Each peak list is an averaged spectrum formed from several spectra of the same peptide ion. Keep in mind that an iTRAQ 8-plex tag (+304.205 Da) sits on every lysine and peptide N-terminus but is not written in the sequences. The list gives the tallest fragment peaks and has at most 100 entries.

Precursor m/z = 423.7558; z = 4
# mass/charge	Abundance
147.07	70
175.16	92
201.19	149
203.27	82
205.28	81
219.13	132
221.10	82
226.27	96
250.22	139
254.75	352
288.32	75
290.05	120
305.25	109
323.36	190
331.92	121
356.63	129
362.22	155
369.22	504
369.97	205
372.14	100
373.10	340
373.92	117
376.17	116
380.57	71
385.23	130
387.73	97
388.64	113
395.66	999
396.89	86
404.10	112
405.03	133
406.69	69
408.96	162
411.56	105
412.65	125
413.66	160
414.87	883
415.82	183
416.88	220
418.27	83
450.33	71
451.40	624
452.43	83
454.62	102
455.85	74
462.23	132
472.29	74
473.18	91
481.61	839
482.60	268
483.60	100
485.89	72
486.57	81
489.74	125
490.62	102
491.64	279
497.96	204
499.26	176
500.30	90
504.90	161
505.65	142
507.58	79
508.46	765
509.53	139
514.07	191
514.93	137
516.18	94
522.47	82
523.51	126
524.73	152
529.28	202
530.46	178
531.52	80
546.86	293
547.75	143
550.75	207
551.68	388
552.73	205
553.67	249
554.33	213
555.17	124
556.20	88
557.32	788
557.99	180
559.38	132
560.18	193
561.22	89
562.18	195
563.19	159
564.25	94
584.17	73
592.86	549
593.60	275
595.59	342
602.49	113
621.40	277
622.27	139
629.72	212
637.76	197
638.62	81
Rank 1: LAQRPENAGK
P(correct): 99%
Modifications: only the fixed ones
Chemical formula: C59[13C]14H126N22[15N]2O21
From protein: Cysteine synthase 1 (OASA1, P47998)
Order not shown by the fragments: Q3-N7
Assignments: 557.32 -> b7++, 508.46 -> y2+, 451.40 -> y1+, 592.86 -> b8++, 254.75 -> y2++, 621.40 -> b9++, 509.53 -> y2+ 13C, 602.49 -> y8++, 418.27 -> b1+, 452.43 -> y1+ 13C

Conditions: Species of origin: Arabidopsis thaliana. For these spectra the fragmentation method was CID. Fragment masses are of low resolution, good to about 0.5 m/z.